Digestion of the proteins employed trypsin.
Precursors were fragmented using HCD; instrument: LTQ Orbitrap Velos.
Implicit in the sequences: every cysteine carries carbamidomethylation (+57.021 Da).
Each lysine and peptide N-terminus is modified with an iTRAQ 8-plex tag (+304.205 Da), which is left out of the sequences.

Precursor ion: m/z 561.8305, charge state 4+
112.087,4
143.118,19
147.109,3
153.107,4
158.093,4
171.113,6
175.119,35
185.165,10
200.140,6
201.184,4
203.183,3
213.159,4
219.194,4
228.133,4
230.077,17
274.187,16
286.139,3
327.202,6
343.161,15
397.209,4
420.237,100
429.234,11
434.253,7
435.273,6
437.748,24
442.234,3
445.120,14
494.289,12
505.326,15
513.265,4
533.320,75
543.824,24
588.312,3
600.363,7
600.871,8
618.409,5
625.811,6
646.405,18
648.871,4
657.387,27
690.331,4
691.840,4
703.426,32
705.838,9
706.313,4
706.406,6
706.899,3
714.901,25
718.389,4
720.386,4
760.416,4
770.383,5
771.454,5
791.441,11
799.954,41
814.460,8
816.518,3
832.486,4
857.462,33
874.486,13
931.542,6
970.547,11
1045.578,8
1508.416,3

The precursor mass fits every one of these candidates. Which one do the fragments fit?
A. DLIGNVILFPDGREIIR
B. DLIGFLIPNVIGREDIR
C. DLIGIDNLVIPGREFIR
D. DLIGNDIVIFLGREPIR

C fits best. Number of matched b and y ions: 7 for A, 7 for B, 18 for C and 10 for D.

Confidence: near certain
Peak labels:
  420.237 b(1)
  533.320 b(2)
  799.954 y(14)²⁺
  175.119 y(1)
  857.462 y(7)-NH3
  703.426 b(4)
  657.387 y(11)²⁺
  714.901 y(12)²⁺
  543.824 y(9)²⁺
  437.748 y(7)²⁺
  143.118 internal IG-CO
  646.405 b(3)
  230.077 internal DN
  343.161 internal IDN
  505.326 a(2)
  874.486 y(7)
  494.289 y(8)²⁺
  429.234 y(7)-NH3²⁺
  791.441 y(14)-NH3²⁺
  970.547 y(8)-NH3
  185.165 internal LV-CO
  600.871 y(10)²⁺ isotope
  1045.578 b(7)
  600.363 y(10)²⁺
  435.273 y(3)
  200.140 internal NL-CO
  327.202 internal NLV
  931.542 b(6)
  171.113 internal IG
  618.409 a(3)
  771.454 y(13)²⁺
  228.133 internal NL
  832.486 b(13)-NH3²⁺
  648.871 y(11)-NH3²⁺
  213.159 internal LV
  760.416 y(6)-NH3
  112.087 immonium R-NH3
  158.093 y(1)-NH3
  816.518 b(5)
  442.234 internal DNLV
  286.139 internal GID